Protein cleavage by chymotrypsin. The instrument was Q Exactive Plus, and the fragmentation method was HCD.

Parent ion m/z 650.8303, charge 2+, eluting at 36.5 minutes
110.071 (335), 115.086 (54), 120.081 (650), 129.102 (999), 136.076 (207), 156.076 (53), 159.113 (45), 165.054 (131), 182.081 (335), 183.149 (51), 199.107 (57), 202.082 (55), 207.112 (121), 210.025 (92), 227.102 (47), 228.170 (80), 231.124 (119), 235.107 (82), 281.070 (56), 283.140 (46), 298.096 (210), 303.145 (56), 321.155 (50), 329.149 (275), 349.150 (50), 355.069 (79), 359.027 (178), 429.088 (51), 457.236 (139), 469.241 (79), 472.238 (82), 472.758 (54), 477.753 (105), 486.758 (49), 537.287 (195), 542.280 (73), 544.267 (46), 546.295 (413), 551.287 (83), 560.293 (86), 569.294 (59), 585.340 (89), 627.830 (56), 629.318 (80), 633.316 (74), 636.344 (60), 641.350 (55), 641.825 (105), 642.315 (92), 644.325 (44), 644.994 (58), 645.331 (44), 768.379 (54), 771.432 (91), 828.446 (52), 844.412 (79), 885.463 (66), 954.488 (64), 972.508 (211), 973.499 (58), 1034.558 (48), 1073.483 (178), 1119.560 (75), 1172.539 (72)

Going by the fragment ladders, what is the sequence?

The precursor at m/z 650.8303 with charge 2+ has a neutral mass of 1299.646 Da.

y ions in order from the C-terminus, measured from water plus a proton (19.018):
y1 182.081: +163.063 = Y
y2 329.149: +147.068 = F
y(n) 844.412: +515.263 = an unresolved gap
y(n) 1073.483: +229.071 = perhaps D + N (order unknown)
y(n) 1172.539: +99.056 = V
Beyond the last y ion, up to the whole peptide (MH+): 128.11 = K

b series | from N-terminus | start H+ (1.007):
b2 228.170: +227.163 = perhaps K + V (order unknown)
b4 457.236: +229.066 = perhaps D + N (order unknown)
b5 585.340: +128.104 = K
b(n) 771.432: +186.092 = perhaps W, or S + V (order unknown)
b(n) 828.446: +57.014 = G
b(n) 885.463: +57.017 = G
b(n) 972.508: +87.045 = S
b(n) 1119.560: +147.052 = F
Step from the final b ion to the whole peptide (MH+ - H2O): 163.08 = Y

Together the steps give KV(229.066 Da)K(186.092 Da)GGSFY, with each open stretch written as its mass.

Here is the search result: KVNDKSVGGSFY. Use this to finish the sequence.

229.066 = ND (calculated 229.070)
186.092 = SV (calculated 186.100)
Peptide mass: 1299.646 Da (calculated).

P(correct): 99%
Peaks accounted for:
- F immonium, 120.081
- y1, 182.081
- y2, 329.149
- b10, 972.508
- Y immonium, 136.076
- y10, 1073.483
- b4, 457.236
- SF-CO internal, 207.112
- b10-H2O++, 477.753
- prec-H2O++, 641.825
- prec-NH3++, 642.315
- b7, 771.432
- b5, 585.340
- b11++, 560.293
- b11-H2O++, 551.287
- SF internal, 235.107
- b2, 228.170
- y8, 844.412
- b11, 1119.560
- y11, 1172.539
- b9, 885.463
- b10-H2O, 954.488
- GGS internal, 202.082
- b8, 828.446
- GGSF internal, 349.150
- b10++, 486.758